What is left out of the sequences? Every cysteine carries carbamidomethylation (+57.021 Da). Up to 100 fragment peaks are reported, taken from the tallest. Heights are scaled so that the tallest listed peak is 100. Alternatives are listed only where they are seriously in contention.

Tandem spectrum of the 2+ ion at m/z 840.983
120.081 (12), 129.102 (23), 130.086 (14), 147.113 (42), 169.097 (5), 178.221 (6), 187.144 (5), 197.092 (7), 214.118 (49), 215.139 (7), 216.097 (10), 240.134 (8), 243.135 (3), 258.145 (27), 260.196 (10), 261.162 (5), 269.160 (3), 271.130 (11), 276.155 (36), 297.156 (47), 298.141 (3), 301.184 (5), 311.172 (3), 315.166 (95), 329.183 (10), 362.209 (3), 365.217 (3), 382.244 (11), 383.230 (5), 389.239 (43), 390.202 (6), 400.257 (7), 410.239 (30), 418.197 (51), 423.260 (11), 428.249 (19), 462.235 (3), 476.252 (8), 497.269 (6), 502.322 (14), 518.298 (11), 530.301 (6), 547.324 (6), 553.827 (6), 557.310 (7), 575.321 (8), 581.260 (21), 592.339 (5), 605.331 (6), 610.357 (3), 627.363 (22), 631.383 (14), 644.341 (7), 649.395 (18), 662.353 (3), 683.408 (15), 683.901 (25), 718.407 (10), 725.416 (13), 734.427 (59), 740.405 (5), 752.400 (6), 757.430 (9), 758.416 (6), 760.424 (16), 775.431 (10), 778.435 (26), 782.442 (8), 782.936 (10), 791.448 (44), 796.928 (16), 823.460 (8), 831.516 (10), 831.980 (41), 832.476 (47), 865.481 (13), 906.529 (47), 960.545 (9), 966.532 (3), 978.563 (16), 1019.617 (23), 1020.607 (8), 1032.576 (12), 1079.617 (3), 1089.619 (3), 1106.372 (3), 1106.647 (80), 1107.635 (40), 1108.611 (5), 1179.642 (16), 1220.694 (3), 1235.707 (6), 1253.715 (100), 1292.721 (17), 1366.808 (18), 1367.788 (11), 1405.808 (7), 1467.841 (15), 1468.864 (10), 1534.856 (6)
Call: VNTLFSIKEFILEK
Confidence: 99%
Mods: none
Calculated mass: 1679.9498 Da
Share of listed intensity explained: 81%
Bond coverage: 13 of 13
Precursor neutral mass: 1679.951 Da
Residues whose order the peaks leave open: none
Ions assigned: {"imm F": 120.081, "y1-H2O": 129.102, "y1-NH3": 130.086, "y1": 147.113, "TL-CO internal": 187.144, "b2-NH3": 197.092, "b2": 214.118, "TL internal": 215.139, "NT internal": 216.097, "LE internal": 243.135, "y2-H2O": 258.145, "LF internal": 261.162, "y2": 276.155, "b3-H2O": 297.156, "b3-NH3": 298.141, "NTL-H2O internal": 311.172, "b3": 315.166, "NTL internal": 329.183, "TLF internal": 362.209, "y3": 389.239, "EFI internal": 390.202, "a4": 400.257, "b4-H2O": 410.239, "b4": 428.249, "NTLF internal": 476.252, "y4": 502.322, "IKEF internal": 518.298, "a5": 547.324, "y9^2": 553.827, "b5-H2O": 557.310, "b5": 575.321, "y10^2": 627.363, "y5-H2O": 631.383, "b6-H2O": 644.341, "y5": 649.395, "b6": 662.353, "y11^2": 683.901, "y12-H2O^2": 725.416, "y12^2": 734.427, "b7-H2O": 757.430, "b7-NH3": 758.416, "y6-H2O": 760.424, "b7": 775.431, "y6": 778.435, "y13-H2O^2": 782.442, "y13-NH3^2": 782.936, "y13^2": 791.448, "precursor-H2O^2": 831.980, "precursor-NH3^2": 832.476, "y7": 906.529, "y8": 1019.617, "y8 M+1": 1020.607, "b9": 1032.576, "y9-NH3": 1089.619, "y9": 1106.647, "y9 M+1": 1107.635, "b10": 1179.642, "y10-H2O": 1235.707, "y10": 1253.715, "b11": 1292.721, "y11": 1366.808, "b12": 1405.808, "y12": 1467.841, "y12 M+1": 1468.864, "b13": 1534.856}

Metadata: Recorded for this sample: run type: standard; material: synthetic tryptic peptide pool. Setup: Orbitrap Fusion ETD, HCD. Source: synthetic peptides.